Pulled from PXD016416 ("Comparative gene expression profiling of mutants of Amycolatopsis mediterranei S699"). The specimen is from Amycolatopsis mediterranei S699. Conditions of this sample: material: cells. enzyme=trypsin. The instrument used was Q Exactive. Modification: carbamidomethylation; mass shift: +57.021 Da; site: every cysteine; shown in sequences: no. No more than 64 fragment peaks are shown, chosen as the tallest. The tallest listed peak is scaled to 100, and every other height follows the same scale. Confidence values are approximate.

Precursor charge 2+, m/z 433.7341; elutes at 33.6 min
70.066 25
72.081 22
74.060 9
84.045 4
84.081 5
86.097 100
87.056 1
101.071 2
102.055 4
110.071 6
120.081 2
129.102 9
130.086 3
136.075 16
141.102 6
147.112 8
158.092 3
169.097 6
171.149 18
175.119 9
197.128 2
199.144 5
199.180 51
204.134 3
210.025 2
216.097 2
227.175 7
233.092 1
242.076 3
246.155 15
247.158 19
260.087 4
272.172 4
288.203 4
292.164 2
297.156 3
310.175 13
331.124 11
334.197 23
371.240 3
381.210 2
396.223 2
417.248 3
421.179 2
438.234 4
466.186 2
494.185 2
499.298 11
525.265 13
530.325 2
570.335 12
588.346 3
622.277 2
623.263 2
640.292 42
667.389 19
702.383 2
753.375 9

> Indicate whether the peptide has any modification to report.
None to report.

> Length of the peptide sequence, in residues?
8 residues in total.

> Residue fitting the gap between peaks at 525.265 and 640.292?
A gap of 115.027 fits aspartate (D), residue mass 115.027.

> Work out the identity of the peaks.
  147.112 y1+
  310.175 y2+
  381.210 y3+
  438.234 y4+
  525.265 y5+
  640.292 y6+
  753.375 y7+
  227.175 b2+
  129.102 y1-H2O+
  130.086 y1-NH3+
  292.164 y2-H2O+
  622.277 y6-H2O+
  623.263 y6-NH3+
  199.180 a2+
  216.097 internal-SGA
  242.076 internal-DSG-H2O
  260.087 internal-DSG
  331.124 internal-DSGA
  84.081 K-NH3 immonium
  86.097 L/I immonium
  136.075 Y immonium

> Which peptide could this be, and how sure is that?
LIDSGAYK
Assignment confidence: 0.99

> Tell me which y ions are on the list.
y1, y2, y3, y4, y5, y6 and y7.

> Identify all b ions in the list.
b2.